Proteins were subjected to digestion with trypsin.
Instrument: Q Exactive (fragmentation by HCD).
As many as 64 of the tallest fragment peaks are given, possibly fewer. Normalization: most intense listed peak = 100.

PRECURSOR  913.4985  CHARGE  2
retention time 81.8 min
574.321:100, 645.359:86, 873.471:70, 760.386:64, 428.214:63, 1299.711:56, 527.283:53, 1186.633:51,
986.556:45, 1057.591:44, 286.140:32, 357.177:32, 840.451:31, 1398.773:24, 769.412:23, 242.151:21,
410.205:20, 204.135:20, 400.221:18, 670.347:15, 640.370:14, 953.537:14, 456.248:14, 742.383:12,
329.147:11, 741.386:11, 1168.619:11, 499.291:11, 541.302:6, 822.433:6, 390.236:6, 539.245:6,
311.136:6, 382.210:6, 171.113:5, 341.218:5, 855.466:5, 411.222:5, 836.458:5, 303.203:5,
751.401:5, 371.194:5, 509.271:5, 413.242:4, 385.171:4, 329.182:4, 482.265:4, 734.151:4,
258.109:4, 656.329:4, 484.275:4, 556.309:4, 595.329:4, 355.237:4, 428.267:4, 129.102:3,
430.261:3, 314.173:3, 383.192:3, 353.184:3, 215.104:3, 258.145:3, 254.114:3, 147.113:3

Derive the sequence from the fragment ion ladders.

The precursor appears at m/z 913.4985 with charge 2+; its neutral mass is 1824.982 Da.

Beginning at water plus a proton (19.018), read the y ions from the C-terminus:
y1 147.113: +128.095 = K
y2 204.135: +57.022 = G
y3 303.203: +99.068 = V
y4 390.236: +87.033 = S
y6 574.321: +184.085 = possibly P + S
y7 645.359: +71.038 = A
y8 760.386: +115.027 = D
y9 873.471: +113.085 = L/I
y10 986.556: +113.085 = L/I
y11 1057.591: +71.035 = A
y12 1186.633: +129.042 = E
y13 1299.711: +113.078 = L/I
y14 1398.773: +99.062 = V
How far from the last y ion to MH+? 427.22 = a gap that this step does not resolve

Take a proton (1.007) as the start and read the b series from the N-terminus:
b ion 286.140: +285.133 = possibly E + R, or V + W
b ion 357.177: +71.037 = A
b ion 428.214: +71.037 = A
b ion 527.283: +99.069 = V
b ion 640.370: +113.087 = L/I
b ion 769.412: +129.042 = E
b ion 840.451: +71.039 = A
b ion 953.537: +113.086 = L/I

Together the steps give [285.133 Da]AAVLEALLDA[184.085 Da]SVGK, with each open stretch written as its mass. I and L are not distinguished.

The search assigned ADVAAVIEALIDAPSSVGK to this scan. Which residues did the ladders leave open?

285.133 = ADV (calculated 285.132)
184.085 = PS (calculated 184.085)
Peptide mass: 1824.983 Da (calculated).

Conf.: 99%
Assignments: y1 at 147.113, y2 at 204.135, y3 at 303.203, y4 at 390.236, y6 at 574.321, y7 at 645.359, y8 at 760.386, y9 at 873.471, y10 at 986.556, y11 at 1057.591, y12 at 1186.633, y13 at 1299.711, y14 at 1398.773, b3 at 286.140, b4 at 357.177, b5 at 428.214, b6 at 527.283, b7 at 640.370, b8 at 769.412, b9 at 840.451, b10 at 953.537, y1-H2O at 129.102, y6-H2O at 556.309, y8-H2O at 742.383, y9-H2O at 855.466, y12-H2O at 1168.619, b5-H2O at 410.205, b6-H2O at 509.271, b8-H2O at 751.401, b9-H2O at 822.433, a3 at 258.145, a4 at 329.182, a5 at 400.221, a6 at 499.291, int. VA at 171.113, int. DV at 215.104, int. VAA at 242.151, int. IEA at 314.173, int. VAAV at 341.218, int. AAVI at 355.237, int. PSSV at 371.194, int. AVIE at 413.242